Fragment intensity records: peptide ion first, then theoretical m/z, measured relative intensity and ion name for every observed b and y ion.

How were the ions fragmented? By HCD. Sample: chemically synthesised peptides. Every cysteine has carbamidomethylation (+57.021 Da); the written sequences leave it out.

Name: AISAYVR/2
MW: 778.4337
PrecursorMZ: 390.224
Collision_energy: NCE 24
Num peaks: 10
175.119 30 y1
185.128 137 b2
272.160 13 b3
274.187 11 y2
298.164 6 y5^2
354.706 6 y6^2
437.251 68 y3
508.288 69 y4
595.320 999 y5
708.404 12 y6

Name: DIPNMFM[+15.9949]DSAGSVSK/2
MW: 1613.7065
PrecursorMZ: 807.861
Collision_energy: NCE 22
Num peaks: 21
147.113 5 y1
229.118 12 b2
234.145 12 y2
326.171 1 b3
333.213 5 y3
420.245 2 y4
440.214 2 b4
477.267 8 y5
548.304 2 y6
571.254 13 b5
635.336 6 y7
693.805 999 y13^2
718.323 6 b6
750.347 16 y14^2
750.363 16 y8
865.358 2 b7
897.398 14 y9
1044.467 32 y10
1175.507 12 y11
1289.550 8 y12
1386.603 31 y13

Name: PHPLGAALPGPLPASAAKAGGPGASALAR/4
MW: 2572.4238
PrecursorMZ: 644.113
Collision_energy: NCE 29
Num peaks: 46
175.119 30 y1
235.119 86 b2
246.156 5 y2
322.679 42 b7^2
359.240 5 y3
371.714 28 y8^2
379.221 45 b8^2
400.225 7 y9^2
427.748 14 b9^2
430.277 6 y4
445.256 15 b4
456.259 70 b10^2
484.935 380 y17^3
502.277 9 b5
504.785 95 b11^2
517.309 42 y5
522.630 6 y18^3
528.301 20 y12^2
554.981 56 y19^3
561.327 49 b12^2
563.820 31 y13^2
573.314 52 b6
599.339 35 y14^2
606.339 677 y21^3
611.344 9 b21^3
642.855 126 y15^2
644.352 780 b7
678.373 89 y16^2
686.381 7 b24^3
726.900 999 y17^2
742.421 37 y8
757.436 462 b8
780.445 13 y27^3
783.442 33 y18^2
799.442 27 y9
831.968 68 y19^2
856.464 63 y10
860.479 79 y20^2
909.005 219 y21^2
911.510 115 b10
927.501 61 y11
1055.596 14 y12
1121.637 58 y26^2
1121.647 58 b12
1126.633 10 y13
1452.792 7 y17

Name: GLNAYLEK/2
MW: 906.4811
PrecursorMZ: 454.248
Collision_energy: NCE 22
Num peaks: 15
147.113 47 y1
171.113 259 b2
276.155 44 y2
285.156 73 b3
312.174 1 y5^2
356.193 41 b4
369.195 91 y6^2
389.239 57 y3
425.737 39 y7^2
519.256 10 b5
552.303 146 y4
623.340 211 y5
632.340 5 b6
737.383 999 y6
761.383 9 b7

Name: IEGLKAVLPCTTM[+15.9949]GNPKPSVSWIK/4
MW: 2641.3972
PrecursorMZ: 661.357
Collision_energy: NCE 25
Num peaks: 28
147.113 22 y1
243.134 154 b2
260.197 12 y2
300.155 21 b3
356.224 24 b7^2
408.734 12 y7^2
412.766 68 b8^2
461.292 37 b9^2
487.590 8 y13^3
541.334 13 b5
606.967 999 y16^3
612.372 15 b6
644.662 69 y17^3
680.358 41 y12^2
711.440 228 b7
730.882 79 y13^2
744.062 24 y20^3
781.406 178 y14^2
795.076 18 b22^3
800.764 230 y22^3
816.461 79 y7
824.524 333 b8
843.778 117 y23^3
861.421 100 y15^2
909.948 454 y16^2
966.490 18 y17^2
1041.609 9 y9
1051.542 14 y19^2

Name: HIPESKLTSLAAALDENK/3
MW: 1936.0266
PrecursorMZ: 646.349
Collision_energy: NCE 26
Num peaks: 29
147.113 19 y1
251.150 575 b2
261.156 33 y2
390.198 36 y3
403.232 16 b7^2
453.756 29 b8^2
477.246 7 b4
497.272 6 b9^2
505.225 41 y4
553.814 22 b10^2
564.278 6 b5
589.332 29 b11^2
618.309 53 y5
624.851 27 b12^2
660.370 16 b13^2
689.346 75 y6
692.373 25 b6
716.912 5 b14^2
730.901 59 y14^2
760.384 116 y7
774.425 17 b15^2
831.421 142 y8
838.946 7 b16^2
843.949 999 y16^2
900.491 44 y17^2
944.505 34 y9
1031.537 51 y10
1132.584 45 y11
1245.668 20 y12

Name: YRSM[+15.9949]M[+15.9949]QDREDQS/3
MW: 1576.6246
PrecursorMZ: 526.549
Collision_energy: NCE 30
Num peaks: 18
106.050 240 y1
277.623 137 b4^2
320.172 68 b2
351.141 108 b5^2
407.204 43 b3
415.170 46 b6^2
472.684 24 b7^2
550.734 54 b8^2
554.239 248 b4
615.255 101 b9^2
634.279 20 y5
672.769 999 b10^2
701.275 55 b5
736.798 406 b11^2
749.306 48 y6
829.333 24 b6
877.365 37 y7
944.360 23 b7

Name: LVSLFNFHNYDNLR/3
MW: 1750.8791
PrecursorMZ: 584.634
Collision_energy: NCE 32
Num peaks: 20
175.119 164 y1
213.160 363 b2
288.203 32 y2
300.192 76 b3
402.246 263 y3
466.223 265 y7^2
517.273 106 y4
539.757 128 y8^2
596.778 239 y9^2
670.313 533 y10^2
680.336 184 y5
726.855 164 y11^2
732.849 68 b12^2
770.371 999 y12^2
794.379 502 y6
819.905 119 y13^2
931.438 498 y7
1078.506 199 y8
1192.549 176 y9
1339.618 65 y10

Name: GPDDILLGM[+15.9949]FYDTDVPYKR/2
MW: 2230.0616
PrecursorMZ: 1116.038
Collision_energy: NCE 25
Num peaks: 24
175.119 271 y1
385.135 262 b4
498.219 336 b5
563.330 999 y4
611.304 344 b6
662.398 666 y5
724.388 438 b7
777.425 182 y6
867.432 231 y14^2
878.473 370 y7
923.974 181 y15^2
981.487 157 y16^2
993.500 238 y8
1075.513 325 b10
1156.563 343 y9
1238.576 144 b11
1303.632 236 y10
1353.603 201 b12
1450.667 168 y11
1507.689 886 y12
1569.678 220 b14
1620.773 576 y13
1668.746 236 b15
1733.857 201 y14

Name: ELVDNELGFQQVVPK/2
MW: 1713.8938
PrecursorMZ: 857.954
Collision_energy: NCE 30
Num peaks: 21
147.113 129 y1
243.134 418 b2
244.166 999 y2
342.202 43 b3
343.234 278 y3
442.302 51 y4
457.229 43 b4
570.361 77 y5
571.272 62 b5
698.420 96 y6
700.315 76 b6
813.399 24 b7
845.488 80 y7
902.509 502 y8
1015.594 277 y9
1144.636 92 y10
1258.679 74 y11
1273.606 28 b11
1372.674 20 b12
1373.706 197 y12
1472.774 60 y13

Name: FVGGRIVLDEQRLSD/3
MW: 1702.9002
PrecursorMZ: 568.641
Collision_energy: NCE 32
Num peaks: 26
134.045 10 y1
221.077 12 y2
247.144 53 b2
259.148 1 b5^2
304.166 2 b3
315.690 3 b6^2
334.161 2 y3
365.224 3 b7^2
490.262 8 y4
517.288 2 b5
618.321 29 y5
630.372 7 b6
672.367 10 y11^2
685.881 11 b12^2
700.878 17 y12^2
729.389 999 y13^2
742.423 10 b13^2
747.363 48 y6
778.923 166 y14^2
785.939 8 b14^2
842.525 3 b8
862.390 36 y7
957.552 4 b9
975.474 20 y8
1074.543 5 y9
1187.627 5 y10

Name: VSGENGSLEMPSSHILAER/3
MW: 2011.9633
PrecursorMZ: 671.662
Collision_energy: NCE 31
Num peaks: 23
175.119 248 y1
187.108 129 b2
369.716 50 y6^2
375.199 65 y3
413.233 75 y7^2
488.283 134 y4
505.275 436 y9^2
570.795 253 y10^2
601.367 140 y5
635.316 159 y11^2
691.858 95 y12^2
738.426 56 y6
763.885 93 y14^2
820.907 63 y15^2
825.458 132 y7
873.395 40 b9
885.428 83 y16^2
912.490 110 y8
957.455 109 y18^2
1009.543 999 y9
1140.583 267 y10
1269.626 179 y11
1382.710 66 y12

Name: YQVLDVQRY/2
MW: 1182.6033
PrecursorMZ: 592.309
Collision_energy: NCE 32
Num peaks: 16
182.081 8 y1
292.129 663 b2
338.182 34 y2
391.198 116 b3
397.214 6 y6^2
466.241 75 y3
501.772 84 b8^2
504.282 5 b4
510.777 4 y8^2
565.309 272 y4
619.309 5 b5
680.336 351 y5
793.420 631 y6
892.489 999 y7
1002.537 8 b8
1020.547 46 y8